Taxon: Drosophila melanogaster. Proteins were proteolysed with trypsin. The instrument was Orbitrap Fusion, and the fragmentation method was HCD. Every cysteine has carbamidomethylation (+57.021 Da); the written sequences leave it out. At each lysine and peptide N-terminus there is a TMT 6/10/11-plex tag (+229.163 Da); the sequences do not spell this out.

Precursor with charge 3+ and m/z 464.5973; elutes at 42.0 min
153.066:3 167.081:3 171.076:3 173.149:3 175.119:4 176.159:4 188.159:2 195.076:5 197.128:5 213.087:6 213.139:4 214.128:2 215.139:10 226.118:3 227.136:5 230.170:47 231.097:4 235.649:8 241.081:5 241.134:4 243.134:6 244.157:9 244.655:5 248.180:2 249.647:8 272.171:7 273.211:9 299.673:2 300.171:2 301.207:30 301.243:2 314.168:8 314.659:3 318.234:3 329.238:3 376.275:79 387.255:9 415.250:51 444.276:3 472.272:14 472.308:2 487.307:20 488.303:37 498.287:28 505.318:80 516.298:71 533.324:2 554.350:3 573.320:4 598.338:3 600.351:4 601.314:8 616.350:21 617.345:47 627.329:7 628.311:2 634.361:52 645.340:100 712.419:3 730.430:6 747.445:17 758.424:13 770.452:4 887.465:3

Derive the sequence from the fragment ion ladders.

The neutral mass of the precursor (m/z 464.5973, 3+) is 1390.770 Da.

Take water plus a proton (19.018) as the start and read the y series from the C-terminus:
y1 376.275: +357.257 = K(+229.16)
y2 505.318: +129.043 = E
y3 634.361: +129.043 = E
y4 747.445: +113.084 = L/I
Last y ion to whole peptide (MH+): 644.33 = residues not identified by this step

Series: b; read from: N-terminus; start: a proton (1.007):
b1 301.207: +300.200 = A with the terminal +229.16
b2 415.250: +114.043 = N
b3 516.298: +101.048 = T
b4 645.340: +129.042 = E
b5 758.424: +113.084 = L/I
b6 887.465: +129.041 = E
Last b -> MH+ - H2O (whole peptide): 486.30 = a gap (could be E + K(+229.16), in either order)

With a calculated mass of 1390.771 Da, ANTELEEK is the matched peptide. The steps do not tell L from I, so the letters chosen there are not shown by the ladders.

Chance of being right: 99%
Ion assignments: 213.087 (internal-TE-H2O) | 215.139 (internal-EL-CO) | 230.170 (cleaved tag) | 231.097 (internal-TE) | 243.134 (internal-EL) | 244.157 (y(2)-H2O(2+)) | 273.211 (a(1)) | 301.207 (b(1)) | 376.275 (y(1)) | 387.255 (a(2)) | 415.250 (b(2)) | 487.307 (y(2)-H2O) | 488.303 (a(3)) | 498.287 (b(3)-H2O) | 505.318 (y(2)) | 516.298 (b(3)) | 616.350 (y(3)-H2O) | 617.345 (a(4)) | 627.329 (b(4)-H2O) | 628.311 (b(4)-NH3) | 634.361 (y(3)) | 645.340 (b(4)) | 730.430 (a(5)) | 747.445 (y(4)) | 758.424 (b(5)) | 887.465 (b(6))